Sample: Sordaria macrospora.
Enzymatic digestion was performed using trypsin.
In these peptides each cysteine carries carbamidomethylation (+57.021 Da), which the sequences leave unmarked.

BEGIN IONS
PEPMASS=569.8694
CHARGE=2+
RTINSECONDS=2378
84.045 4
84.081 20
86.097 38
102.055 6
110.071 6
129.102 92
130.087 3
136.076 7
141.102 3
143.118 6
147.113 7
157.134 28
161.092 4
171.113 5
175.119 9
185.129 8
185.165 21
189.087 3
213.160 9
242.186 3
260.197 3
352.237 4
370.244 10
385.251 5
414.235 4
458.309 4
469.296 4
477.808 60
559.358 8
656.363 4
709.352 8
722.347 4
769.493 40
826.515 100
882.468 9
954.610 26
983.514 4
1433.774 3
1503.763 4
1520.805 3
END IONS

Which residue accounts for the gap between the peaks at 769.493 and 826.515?
The peaks are 57.022 apart, matching glycine (G) with residue mass 57.021.

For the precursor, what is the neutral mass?
Mass (neutral) 1137.724 Da, computed as (m/z − 1.00728) × 2.

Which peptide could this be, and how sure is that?
AIKGPLTAVLR (99%)

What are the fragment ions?
826.515 y8; 477.808 y9^2; 769.493 y7; 86.097 immonium L/I; 157.134 a2; 954.610 y9; 185.165 VL-CO internal; 84.081 immonium K-NH3; 370.244 b4; 175.119 y1; 213.160 VL internal; 559.358 y5; 185.129 b2; 143.118 AV-CO internal; 385.251 y7^2; 171.113 AV internal; 458.309 y4; 469.296 y9-NH3^2; 352.237 b4-H2O; 242.186 IK internal

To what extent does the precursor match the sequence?
Theory gives m/z 569.8690; the error is then +0.8 ppm.